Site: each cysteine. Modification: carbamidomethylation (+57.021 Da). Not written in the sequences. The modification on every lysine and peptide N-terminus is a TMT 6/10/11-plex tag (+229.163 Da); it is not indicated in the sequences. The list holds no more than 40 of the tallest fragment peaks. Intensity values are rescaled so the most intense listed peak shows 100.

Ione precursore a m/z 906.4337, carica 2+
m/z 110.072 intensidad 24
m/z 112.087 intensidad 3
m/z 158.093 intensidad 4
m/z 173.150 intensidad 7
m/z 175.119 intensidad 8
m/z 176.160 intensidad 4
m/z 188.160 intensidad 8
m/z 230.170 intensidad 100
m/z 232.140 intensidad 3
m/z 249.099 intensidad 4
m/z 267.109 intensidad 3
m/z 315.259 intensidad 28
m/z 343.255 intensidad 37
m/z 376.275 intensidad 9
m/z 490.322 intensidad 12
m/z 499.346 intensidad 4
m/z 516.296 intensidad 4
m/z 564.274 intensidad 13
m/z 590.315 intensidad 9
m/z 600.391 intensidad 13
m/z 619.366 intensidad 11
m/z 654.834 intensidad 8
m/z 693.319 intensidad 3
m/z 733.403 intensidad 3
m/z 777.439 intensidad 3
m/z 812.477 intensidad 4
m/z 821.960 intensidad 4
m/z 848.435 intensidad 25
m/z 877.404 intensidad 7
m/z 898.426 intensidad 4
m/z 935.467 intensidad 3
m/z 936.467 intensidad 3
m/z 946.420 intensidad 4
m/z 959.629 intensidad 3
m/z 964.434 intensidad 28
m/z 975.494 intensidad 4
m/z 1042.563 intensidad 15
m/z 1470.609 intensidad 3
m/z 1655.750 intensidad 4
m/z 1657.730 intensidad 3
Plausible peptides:
1) LFENDSPSEGSTSGR	99%
Mods: only the fixed ones; Theoretical neutral mass: 1810.8536 Da; Intensity explained: 67%; Order not shown by the fragments: P7-S8, G10-S13
Matched peaks: 112.087 -> immonium R-NH3; 158.093 -> y1-NH3+; 175.119 -> y1+; 230.170 -> tag ion; 232.140 -> y2+; 315.259 -> a1+; 343.255 -> b1+; 490.322 -> b2+; 564.274 -> y6+; 619.366 -> b3+; 693.319 -> y7+; 733.403 -> b4+; 848.435 -> b5+; 877.404 -> y9+; 935.467 -> b6+; 936.467 -> b6+ isotope; 946.420 -> y10-H2O+; 964.434 -> y10+

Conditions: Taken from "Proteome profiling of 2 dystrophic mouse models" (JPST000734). The sample originates from Mus musculus. Protease: trypsin. Instrument used: Q Exactive. Fragmentation used: HCD.